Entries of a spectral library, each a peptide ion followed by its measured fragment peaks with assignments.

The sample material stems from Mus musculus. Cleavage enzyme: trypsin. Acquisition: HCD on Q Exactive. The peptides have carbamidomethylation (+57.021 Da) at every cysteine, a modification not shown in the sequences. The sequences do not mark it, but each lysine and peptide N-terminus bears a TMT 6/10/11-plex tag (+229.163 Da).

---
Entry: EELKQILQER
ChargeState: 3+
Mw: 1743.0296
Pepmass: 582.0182
mzs: [101.072,102.056,110.072,112.087,115.087,116.071,120.081,154.061,157.109,158.093,158.130,159.133,173.150,175.119,176.160,186.153,188.160,226.119,230.170,242.150,269.125,287.135,304.162,331.218,359.213,376.276,396.769,397.184,432.220,460.261,465.806,479.803,488.256,488.311,504.807,529.835,543.832,545.304,586.377,599.876,600.374,601.335,618.366,628.899,642.920,656.916,658.385,665.430,693.420,720.945,757.941,784.952,785.455,786.449,793.462,793.961,929.534,931.538,1413.775,1427.786,1429.793,1431.792,1433.802,1435.805]
intensities: [78,56,48,127,65,135,48,47,47,223,47,48,76,1000,76,66,85,46,740,86,70,58,83,136,246,51,44,84,80,102,93,436,324,68,46,226,828,129,301,54,563,106,100,165,44,250,65,66,111,110,99,61,171,188,221,545,56,45,54,68,128,106,120,81]
assignment: ["imm. Q","imm. E",null,"imm. R-NH3",null,null,null,null,"y_1-H2O","y_1-NH3",null,null,null,"y_1",null,null,null,null,"tag ion","internal QI",null,"y_2-NH3","y_2","a_1","b_1",null,null,null,"y_3","a_2",null,"b_4^2+","b_2",null,null,null,"b_5^2+","y_4",null,null,"b_6^2+","b_3",null,"y_8^2+",null,"b_7^2+","y_5",null,"y_9^2+","b_8^2+",null,null,null,"y_6",null,null,null,null,null,null,null,null,null,null]
Est. probability: 0.99

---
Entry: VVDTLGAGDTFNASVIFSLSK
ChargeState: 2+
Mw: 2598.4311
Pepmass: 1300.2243
mzs: [110.072,113.165,114.484,120.081,136.076,138.764,148.066,173.128,173.149,175.119,176.159,181.158,186.087,186.153,188.160,194.589,229.186,230.170,231.447,246.127,270.178,301.244,307.962,329.238,343.209,343.253,349.975,365.000,376.276,399.983,400.312,401.525,403.229,403.660,420.083,428.307,463.308,492.257,499.769,500.282,507.766,535.456,543.334,556.501,576.393,626.371,634.860,644.383,663.425,688.379,739.456,757.465,810.489,811.492,813.475,814.483,831.100,847.555,885.520,923.579,942.552,1205.612,1279.310,1419.725]
intensities: [29,23,22,87,128,22,22,25,37,164,84,41,29,101,110,25,25,1000,21,23,24,258,24,375,35,23,24,25,309,27,29,24,28,27,25,146,178,125,24,49,28,26,543,25,40,27,41,180,104,38,31,39,81,98,30,174,26,25,34,48,73,54,29,35]
assignment: [null,null,null,"imm. F",null,null,null,null,null,null,null,null,"internal NA",null,null,null,null,"tag ion",null,null,null,"a_1",null,"b_1",null,null,null,null,"y_1",null,"a_2",null,null,null,null,"b_2","y_2",null,null,null,null,null,"b_3",null,"y_3","b_4-H2O",null,"b_4","y_4",null,"b_5-H2O","b_5","y_5",null,null,"b_6",null,null,"b_7","y_6","b_8",null,null,"b_12"]
Est. probability: 0.99

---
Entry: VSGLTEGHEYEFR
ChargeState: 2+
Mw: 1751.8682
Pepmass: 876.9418
mzs: [102.055,110.072,115.087,120.081,157.109,158.093,167.093,175.119,175.156,176.160,186.153,188.160,190.097,195.088,230.159,230.170,230.182,262.156,267.109,285.010,301.244,305.161,322.187,324.130,329.239,356.072,376.275,388.276,416.270,445.298,473.293,491.780,496.772,505.778,556.300,556.803,558.379,561.293,570.298,577.352,586.376,614.294,652.328,687.424,716.353,717.354,743.332,816.466,873.487,937.412,1010.544,1140.587,1167.499,1168.503,1337.605,1338.614,1424.646,1523.715,1579.736,1580.717,1594.742,1595.741,1596.754,1597.760]
intensities: [19,262,19,78,19,60,52,267,25,29,75,60,59,25,21,1000,24,25,28,22,299,70,361,18,332,23,50,26,137,19,177,110,18,86,19,25,88,25,184,21,146,162,23,96,23,28,18,81,186,99,67,23,19,24,19,27,130,18,19,26,19,72,89,110]
assignment: ["imm. E","imm. H",null,"imm. F","y_1-H2O","y_1-NH3","internal GH-CO","y_1",null,null,null,null,null,"internal GH",null,"tag ion",null,null,"internal HE",null,"a_1","y_2-NH3","y_2","internal EGH","b_1",null,null,"a_2","b_2","a_3","b_3",null,"b_8-H2O^2+","b_8^2+",null,null,"a_4","b_9-H2O^2+","b_9^2+",null,"b_4","y_4",null,"b_5","b_11^2+",null,"y_5","b_6","b_7","y_7","b_8",null,"y_9","y_9 13C","y_11","y_11 13C","y_12",null,null,null,null,null,null,null]
Est. probability: 0.99